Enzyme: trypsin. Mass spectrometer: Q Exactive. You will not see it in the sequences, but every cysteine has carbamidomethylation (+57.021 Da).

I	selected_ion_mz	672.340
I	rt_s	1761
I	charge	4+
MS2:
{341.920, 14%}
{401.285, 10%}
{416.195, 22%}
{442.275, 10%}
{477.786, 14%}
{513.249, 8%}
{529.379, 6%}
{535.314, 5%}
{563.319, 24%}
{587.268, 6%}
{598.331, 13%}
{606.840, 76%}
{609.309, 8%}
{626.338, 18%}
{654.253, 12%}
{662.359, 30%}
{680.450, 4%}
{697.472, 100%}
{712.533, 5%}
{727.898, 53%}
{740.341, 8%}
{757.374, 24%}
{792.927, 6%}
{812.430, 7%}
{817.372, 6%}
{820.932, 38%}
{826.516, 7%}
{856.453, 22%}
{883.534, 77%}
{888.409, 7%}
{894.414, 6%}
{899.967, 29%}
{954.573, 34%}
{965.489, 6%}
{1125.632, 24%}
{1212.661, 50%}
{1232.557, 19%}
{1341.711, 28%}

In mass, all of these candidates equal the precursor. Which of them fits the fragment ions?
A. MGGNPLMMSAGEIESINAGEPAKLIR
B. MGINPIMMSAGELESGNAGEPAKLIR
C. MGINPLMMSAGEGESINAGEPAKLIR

B - MGINPIMMSAGELESGNAGEPAKLIR.

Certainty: 0.99
Ions assigned: 697.47 [y6], 883.53 [y8], 606.84 [y12++], 727.90 [y14++], 1212.66 [y12], 820.93 [y16++], 954.57 [y9], 662.36 [y13-H2O++], 899.97 [y18++], 1341.71 [y13], 1125.63 [y11], 563.32 [y11++], 757.37 [b7], 856.45 [y17++], 416.20 [b4], 1232.56 [b12], 626.34 [b6], 477.79 [y9++], 598.33 [y12-NH3++], 401.29 [y3], 442.28 [y8++], 740.34 [b7-NH3], 513.25 [b5], 609.31 [b6-NH3], 888.41 [b8], 826.52 [y7], 812.43 [y16-NH3++], 529.38 [y4], 965.49 [y19++], 680.45 [y6-NH3]